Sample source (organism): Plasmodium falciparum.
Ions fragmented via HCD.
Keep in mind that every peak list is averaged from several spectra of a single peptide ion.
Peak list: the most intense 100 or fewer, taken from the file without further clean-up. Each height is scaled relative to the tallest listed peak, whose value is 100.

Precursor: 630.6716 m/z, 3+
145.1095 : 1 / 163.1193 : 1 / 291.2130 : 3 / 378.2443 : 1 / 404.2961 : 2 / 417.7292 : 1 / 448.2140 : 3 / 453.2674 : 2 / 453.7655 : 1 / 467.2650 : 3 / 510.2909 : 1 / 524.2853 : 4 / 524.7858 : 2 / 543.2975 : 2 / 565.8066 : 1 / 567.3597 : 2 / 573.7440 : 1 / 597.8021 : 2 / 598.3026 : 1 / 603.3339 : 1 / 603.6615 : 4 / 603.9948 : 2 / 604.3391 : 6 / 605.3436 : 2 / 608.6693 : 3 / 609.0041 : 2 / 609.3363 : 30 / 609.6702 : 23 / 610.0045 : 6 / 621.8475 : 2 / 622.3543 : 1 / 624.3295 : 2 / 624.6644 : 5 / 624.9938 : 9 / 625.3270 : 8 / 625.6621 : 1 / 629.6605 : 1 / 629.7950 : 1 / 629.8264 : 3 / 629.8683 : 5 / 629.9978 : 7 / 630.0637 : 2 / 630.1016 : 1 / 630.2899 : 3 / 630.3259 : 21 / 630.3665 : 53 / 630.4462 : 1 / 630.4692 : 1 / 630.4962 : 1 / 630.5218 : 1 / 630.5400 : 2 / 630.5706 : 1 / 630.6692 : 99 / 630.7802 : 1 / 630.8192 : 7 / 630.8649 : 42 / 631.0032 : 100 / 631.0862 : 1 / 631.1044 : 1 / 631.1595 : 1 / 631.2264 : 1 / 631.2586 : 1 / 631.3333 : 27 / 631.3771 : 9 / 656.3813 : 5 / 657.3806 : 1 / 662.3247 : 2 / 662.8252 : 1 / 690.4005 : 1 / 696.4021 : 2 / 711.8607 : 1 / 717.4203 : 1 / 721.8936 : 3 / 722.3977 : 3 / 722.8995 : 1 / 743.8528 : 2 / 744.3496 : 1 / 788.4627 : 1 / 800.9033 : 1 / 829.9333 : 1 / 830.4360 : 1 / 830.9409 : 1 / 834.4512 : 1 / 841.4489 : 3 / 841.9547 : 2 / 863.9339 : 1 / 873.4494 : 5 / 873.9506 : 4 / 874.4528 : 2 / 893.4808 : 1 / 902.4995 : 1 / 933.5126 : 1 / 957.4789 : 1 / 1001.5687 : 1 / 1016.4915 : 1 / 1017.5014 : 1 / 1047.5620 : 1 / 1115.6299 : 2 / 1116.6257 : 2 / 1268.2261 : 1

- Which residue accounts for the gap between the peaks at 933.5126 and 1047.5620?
  The gap is 114.0494, which matches asparagine (N), residue mass 114.0429.

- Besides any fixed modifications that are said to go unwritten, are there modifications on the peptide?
  Yes - an iTRAQ 4-plex tag on the N-terminus, an iTRAQ 4-plex tag on K4, oxidation on M8 and an iTRAQ 4-plex tag on K12.

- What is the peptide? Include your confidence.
  (itraq4)-STDK(itraq4)NVNM(ox)EYIK(itraq4) (99%)

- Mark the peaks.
  145.1095 -> whole tag; 291.2130 -> y1; 404.2961 -> y2; 417.7292 -> b5(2+); 448.2140 -> b3; 467.2650 -> b6(2+); 524.2853 -> b7(2+); 524.7858 -> b7(2+) 13C; 567.3597 -> y3; 597.8021 -> b8(2+); 598.3026 -> b8(2+) 13C; 609.3363 -> prec-64(3+); 609.6702 -> prec-64(3+) 13C; 610.0045 -> prec-64(3+) 13C2; 624.6644 -> prec-18(3+); 624.9938 -> prec-17(3+); 625.3270 -> prec-17(3+) 13C; 625.6621 -> prec-17(3+) 13C2; 630.6692 -> prec(3+); 662.3247 -> b9(2+); 662.8252 -> b9(2+) 13C; 696.4021 -> y4; 721.8936 -> y9(2+); 722.3977 -> y9(2+) 13C; 722.8995 -> y9(2+) 13C2; 743.8528 -> b10(2+); 744.3496 -> b10(2+) 13C; 829.9333 -> y11(2+); 830.4360 -> y11(2+) 13C; 830.9409 -> y11(2+) 13C2; 834.4512 -> b5; 893.4808 -> y6-64; 933.5126 -> b6; 957.4789 -> y6; 1047.5620 -> b7

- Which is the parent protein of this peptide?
  Leucine aminopeptidase (LAP, Q8IL11), residues 254 to 265.